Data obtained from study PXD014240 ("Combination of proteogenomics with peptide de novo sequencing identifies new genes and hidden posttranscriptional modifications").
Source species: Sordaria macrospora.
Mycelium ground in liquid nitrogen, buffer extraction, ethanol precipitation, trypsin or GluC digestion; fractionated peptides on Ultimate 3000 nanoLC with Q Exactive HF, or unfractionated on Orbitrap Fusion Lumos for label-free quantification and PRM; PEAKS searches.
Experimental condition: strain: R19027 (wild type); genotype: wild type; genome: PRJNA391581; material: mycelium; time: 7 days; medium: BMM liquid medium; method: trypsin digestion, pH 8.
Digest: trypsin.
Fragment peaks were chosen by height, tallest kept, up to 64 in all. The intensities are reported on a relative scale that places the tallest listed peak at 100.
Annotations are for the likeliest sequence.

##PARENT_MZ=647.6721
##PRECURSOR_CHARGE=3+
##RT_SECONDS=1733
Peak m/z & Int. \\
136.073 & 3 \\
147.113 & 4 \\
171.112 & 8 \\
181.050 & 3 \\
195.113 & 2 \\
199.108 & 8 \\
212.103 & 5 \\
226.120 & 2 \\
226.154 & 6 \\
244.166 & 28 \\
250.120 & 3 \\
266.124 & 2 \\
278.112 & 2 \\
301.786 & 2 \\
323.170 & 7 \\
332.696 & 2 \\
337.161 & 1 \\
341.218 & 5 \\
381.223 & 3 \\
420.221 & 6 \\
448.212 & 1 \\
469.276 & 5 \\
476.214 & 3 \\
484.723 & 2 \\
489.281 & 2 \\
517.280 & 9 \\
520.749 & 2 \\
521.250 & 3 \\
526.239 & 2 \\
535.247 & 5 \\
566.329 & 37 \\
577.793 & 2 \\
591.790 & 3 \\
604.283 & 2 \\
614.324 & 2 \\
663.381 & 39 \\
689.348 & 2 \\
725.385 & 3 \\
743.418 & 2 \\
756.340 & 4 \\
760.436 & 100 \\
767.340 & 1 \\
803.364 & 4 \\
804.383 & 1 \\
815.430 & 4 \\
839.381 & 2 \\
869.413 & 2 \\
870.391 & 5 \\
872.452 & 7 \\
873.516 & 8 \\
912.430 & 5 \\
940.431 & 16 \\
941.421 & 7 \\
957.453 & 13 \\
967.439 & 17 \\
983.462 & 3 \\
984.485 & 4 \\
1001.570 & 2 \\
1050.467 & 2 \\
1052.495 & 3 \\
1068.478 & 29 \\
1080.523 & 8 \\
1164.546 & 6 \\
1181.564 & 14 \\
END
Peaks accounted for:
147.113 y1
244.166 y2
469.276 y4
566.329 y5
663.381 y6
760.436 y7
873.516 y8
1001.570 y9
199.108 b2
476.214 b4
803.364 b7
940.431 b8
1068.478 b9
1181.564 b10
226.154 y2-H2O
743.418 y7-NH3
1050.467 b9-H2O
526.239 b9-NH3^2+
1164.546 b10-NH3
171.112 a2
912.430 a8
195.113 internal PP
212.103 internal PN
226.120 internal PQ
250.120 internal NY-CO
266.124 internal HQ
278.112 internal NY
323.170 internal PPQ
337.161 internal QAH
420.221 internal PPPQ
517.280 internal PPPPQ
136.073 immonium Y
Possible peptides:
1) TPNYQQAHQLPPPPQPK - 99%
Molecular formula: C88H133N25O25 | Explained intensity: 75% | Cleavages seen: 11 of 16 | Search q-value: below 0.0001 | From protein: Cyclin-domain-containing protein (SMACR_08651, A0A8S8ZGE8) | Observed mass: 1939.994 Da | Residues whose order the peaks leave open: T1-P2, N3-Y4, Q5-A7, P14-Q15